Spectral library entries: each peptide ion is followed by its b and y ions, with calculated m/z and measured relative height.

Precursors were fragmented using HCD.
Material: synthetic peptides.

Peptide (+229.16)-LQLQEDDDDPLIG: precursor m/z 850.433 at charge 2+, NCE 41
189.123	9	y2
343.254	42	b1
399.260	2	y4
471.313	94	b2
584.397	77	b3
712.456	71	b4
841.498	31	b5
956.525	24	b6
1071.552	14	b7
1186.579	23	b8
1301.606	100	b9

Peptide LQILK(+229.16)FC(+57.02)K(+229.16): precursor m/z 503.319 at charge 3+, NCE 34
242.150	45	b2
342.191	2	y3++
355.234	9	b3
376.276	13	y1
520.820	50	y4++
536.306	18	y2
577.362	70	y5++
633.904	100	y6++
683.375	26	y3
697.933	6	y7++

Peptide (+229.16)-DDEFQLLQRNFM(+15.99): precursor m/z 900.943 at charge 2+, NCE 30
166.053	8	y1
313.122	11	y2
345.197	53	b1
427.165	4	y3
460.224	100	b2
583.266	8	y4
589.267	42	b3
687.864	37	b9++
711.324	10	y5
736.335	23	b4
744.886	42	b10++
818.420	57	b11++
824.408	14	y6
864.394	47	b5
937.492	8	y7
977.478	38	b6
1065.551	7	y8
1090.562	30	b7
1212.619	9	y9
1218.620	10	b8
1341.662	13	y10
1374.721	2	b9
1456.689	5	y11